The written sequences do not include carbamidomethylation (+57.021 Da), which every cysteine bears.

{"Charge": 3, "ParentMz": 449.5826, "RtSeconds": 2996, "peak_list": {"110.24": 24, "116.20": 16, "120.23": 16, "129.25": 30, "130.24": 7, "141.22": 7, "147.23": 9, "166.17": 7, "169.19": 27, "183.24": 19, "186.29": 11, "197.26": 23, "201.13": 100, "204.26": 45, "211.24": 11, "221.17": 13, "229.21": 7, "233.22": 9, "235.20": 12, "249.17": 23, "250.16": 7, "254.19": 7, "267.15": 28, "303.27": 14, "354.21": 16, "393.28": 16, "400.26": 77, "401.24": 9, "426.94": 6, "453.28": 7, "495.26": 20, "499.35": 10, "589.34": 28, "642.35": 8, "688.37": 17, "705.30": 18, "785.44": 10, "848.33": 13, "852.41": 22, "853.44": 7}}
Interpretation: DLEHPIE[+14.0157]VPVGK (confidence 90%)
Modifications: methylation on E7
Molecular formula: C61H99N15O19
Bond coverage: 8 of 11
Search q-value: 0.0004
Assignments:
  201.13 a2+
  400.26 y4+
  204.26 y2+
  110.24 Imm-H
  852.41 y8+
  495.26 b4+ or y9++
  705.30 b6+
  303.27 y3+
  848.33 b7+
  211.24 b2-H2O+
  499.35 y5+
  401.24 y4+ M+1
  147.23 y1+
  642.35 y6+
  229.21 b2+
  853.44 y8+ M+1
  426.94 y8++

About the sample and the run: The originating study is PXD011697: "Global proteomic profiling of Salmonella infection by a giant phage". Sample origin: Salmonella phage SPN3US. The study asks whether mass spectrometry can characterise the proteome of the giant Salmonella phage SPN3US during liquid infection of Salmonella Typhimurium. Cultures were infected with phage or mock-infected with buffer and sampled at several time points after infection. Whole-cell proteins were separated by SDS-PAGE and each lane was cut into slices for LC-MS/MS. Experimental condition: material: cells; medium: M9CA medium with glucose. The peptides come from proteins digested with trypsin. Run on Orbitrap Fusion Lumos. Fragment masses are of low resolution, good to about 0.5 m/z.